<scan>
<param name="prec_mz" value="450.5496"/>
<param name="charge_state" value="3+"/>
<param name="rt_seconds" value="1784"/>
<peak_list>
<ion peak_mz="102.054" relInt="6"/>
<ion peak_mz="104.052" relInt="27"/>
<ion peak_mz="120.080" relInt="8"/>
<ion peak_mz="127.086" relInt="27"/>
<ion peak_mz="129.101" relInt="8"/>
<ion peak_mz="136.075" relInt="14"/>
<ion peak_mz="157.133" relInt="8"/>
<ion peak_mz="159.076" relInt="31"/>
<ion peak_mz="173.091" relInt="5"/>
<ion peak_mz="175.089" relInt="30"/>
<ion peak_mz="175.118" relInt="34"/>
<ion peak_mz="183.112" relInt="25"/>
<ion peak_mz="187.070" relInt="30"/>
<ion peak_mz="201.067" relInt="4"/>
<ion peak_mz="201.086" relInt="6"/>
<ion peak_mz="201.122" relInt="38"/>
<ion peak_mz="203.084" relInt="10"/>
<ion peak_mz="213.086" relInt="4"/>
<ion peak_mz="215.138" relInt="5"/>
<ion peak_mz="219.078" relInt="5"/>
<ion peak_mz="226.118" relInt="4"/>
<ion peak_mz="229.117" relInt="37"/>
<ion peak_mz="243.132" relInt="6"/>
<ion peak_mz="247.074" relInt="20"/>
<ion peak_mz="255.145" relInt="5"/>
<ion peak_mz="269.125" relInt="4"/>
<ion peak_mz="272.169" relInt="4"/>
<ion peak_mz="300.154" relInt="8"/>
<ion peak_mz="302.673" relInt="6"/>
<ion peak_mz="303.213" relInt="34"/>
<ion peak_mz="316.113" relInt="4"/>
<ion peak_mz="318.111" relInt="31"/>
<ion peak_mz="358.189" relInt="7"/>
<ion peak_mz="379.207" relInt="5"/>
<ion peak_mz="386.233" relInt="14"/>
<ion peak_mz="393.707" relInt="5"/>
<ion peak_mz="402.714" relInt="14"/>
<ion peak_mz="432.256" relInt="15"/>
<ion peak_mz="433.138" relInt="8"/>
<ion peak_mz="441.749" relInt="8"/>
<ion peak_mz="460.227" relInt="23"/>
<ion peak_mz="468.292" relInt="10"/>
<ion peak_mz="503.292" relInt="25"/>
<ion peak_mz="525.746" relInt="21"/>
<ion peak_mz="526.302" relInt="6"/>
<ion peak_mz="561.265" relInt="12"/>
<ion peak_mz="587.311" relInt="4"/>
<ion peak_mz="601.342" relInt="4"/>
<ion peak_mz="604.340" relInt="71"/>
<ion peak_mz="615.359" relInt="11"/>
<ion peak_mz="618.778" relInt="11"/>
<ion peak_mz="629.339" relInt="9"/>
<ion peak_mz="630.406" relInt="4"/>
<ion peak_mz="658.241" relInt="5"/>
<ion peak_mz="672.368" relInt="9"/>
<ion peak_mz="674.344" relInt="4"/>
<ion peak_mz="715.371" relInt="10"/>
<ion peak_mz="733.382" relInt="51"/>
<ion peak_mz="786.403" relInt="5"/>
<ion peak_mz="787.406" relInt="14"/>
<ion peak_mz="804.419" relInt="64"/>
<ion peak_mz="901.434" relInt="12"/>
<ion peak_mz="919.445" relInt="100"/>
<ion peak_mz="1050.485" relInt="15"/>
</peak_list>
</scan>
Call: LDAMDAETAEKR
Certainty: confident, 99%
Elemental formula: C54H92N16O22S
Explained intensity: 78%
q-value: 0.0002
Taxon: Arabidopsis thaliana
Precursor neutral mass: 1348.627 Da
Order not shown by the fragments: none
Fragment annotation: E immonium at 102.054; M immonium at 104.052; internal-DA-CO at 159.076; internal-TA at 173.091; internal-AM-CO at 175.089; y1 at 175.118; internal-DA at 187.070; internal-AE at 201.086; a2 at 201.122; internal-AM at 203.084; internal-MD-CO at 219.078; b2 at 229.117; internal-MD at 247.074; b3 at 300.154; y5++ at 302.673; y2 at 303.213; internal-DAE at 316.113; internal-DAM at 318.111; y6-H2O++ at 358.189; y7-H2O++ at 393.707; y7++ at 402.714; y3 at 432.256; internal-DAMD at 433.138; y8++ at 460.227; y4 at 503.292; y9++ at 525.746; y10++ at 561.265; y5-NH3 at 587.311; y5 at 604.340; y11++ at 618.778; y6-H2O at 715.371; y6 at 733.382; y7-H2O at 786.403; y7 at 804.419; y8-H2O at 901.434; y8 at 919.445; y9 at 1050.485

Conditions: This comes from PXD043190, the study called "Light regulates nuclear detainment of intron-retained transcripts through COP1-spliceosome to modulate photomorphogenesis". organism=Arabidopsis thaliana. Recorded for this sample: genotype: DCS3 overexpression (HA tag); treatment: immunoprecipitation bait DCS3 (HA tag). Digestion was done with trypsin. The peptide ions were fragmented by HCD; the mass spectrometer was Orbitrap Fusion.